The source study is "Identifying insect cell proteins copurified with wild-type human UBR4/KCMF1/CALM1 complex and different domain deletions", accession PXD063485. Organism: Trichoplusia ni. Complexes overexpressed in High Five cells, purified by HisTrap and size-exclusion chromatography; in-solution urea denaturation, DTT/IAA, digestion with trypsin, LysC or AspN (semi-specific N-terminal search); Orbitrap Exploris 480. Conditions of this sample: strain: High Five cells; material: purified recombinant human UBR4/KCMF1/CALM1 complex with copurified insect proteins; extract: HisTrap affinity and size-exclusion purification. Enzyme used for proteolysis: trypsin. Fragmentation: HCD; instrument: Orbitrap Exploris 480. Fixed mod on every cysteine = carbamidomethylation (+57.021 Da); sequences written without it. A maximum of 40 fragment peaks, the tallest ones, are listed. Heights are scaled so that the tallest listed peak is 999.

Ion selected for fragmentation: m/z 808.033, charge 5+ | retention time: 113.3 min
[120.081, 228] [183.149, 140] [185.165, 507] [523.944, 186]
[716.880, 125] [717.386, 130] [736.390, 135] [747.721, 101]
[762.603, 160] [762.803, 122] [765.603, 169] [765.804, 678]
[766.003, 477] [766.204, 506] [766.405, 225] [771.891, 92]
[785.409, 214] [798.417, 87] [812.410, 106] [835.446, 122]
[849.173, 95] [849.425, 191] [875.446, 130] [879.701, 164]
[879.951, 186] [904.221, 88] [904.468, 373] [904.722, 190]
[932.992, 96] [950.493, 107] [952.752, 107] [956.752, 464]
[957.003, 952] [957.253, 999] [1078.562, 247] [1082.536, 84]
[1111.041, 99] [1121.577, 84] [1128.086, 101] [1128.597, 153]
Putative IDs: {"VIPIVHRLEQVSSGEHVGSLAENLLEALRSQPQCAAK": 0.60}
Ion assignments: 185.17 a2 | 736.39 y13²⁺ | 765.60 y35⁵⁺ | 765.80 y35⁵⁺+i | 766.00 y35⁵⁺+2i | 766.20 y35⁵⁺+3i | 1078.56 y20²⁺ | 1128.09 y21²⁺ | 1128.60 y21²⁺+i